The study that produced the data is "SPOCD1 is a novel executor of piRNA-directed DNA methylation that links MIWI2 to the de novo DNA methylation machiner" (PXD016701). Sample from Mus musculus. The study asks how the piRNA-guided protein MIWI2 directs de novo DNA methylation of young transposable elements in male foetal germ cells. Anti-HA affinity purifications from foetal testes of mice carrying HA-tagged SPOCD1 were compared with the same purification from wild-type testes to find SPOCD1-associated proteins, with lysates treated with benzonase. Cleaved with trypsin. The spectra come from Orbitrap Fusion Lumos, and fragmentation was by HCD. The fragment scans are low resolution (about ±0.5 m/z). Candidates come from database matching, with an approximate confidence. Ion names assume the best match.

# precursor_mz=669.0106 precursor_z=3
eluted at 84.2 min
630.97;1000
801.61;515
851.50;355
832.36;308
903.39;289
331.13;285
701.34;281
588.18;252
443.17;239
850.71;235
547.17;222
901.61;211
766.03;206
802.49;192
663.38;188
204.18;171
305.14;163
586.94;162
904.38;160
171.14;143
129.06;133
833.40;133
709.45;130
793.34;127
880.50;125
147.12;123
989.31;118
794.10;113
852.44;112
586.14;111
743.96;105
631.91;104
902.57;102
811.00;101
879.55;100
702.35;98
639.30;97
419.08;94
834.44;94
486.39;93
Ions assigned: 147.12 = y1+ | 204.18 = y2+ | 305.14 = y3+ | 588.18 = y6+ | 811.00 = y14++ | 630.97 = y16+++ | 586.14 = b9++ | 709.45 = b11++ | 766.03 = b12++ | 801.61 = b13++ | 901.61 = b15++ | 129.06 = y1-H2O+
Proposed peptide: DIRPEC(+57.02)REDFVLAVTGK
Certainty: 99%
Alternative assignments: n/a
Formula: C86H141N25O28S
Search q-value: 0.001
Neutral mass: 2004.010 Da
Order not fixed by the main ion series: I2-R3, P4-D9, F10-V11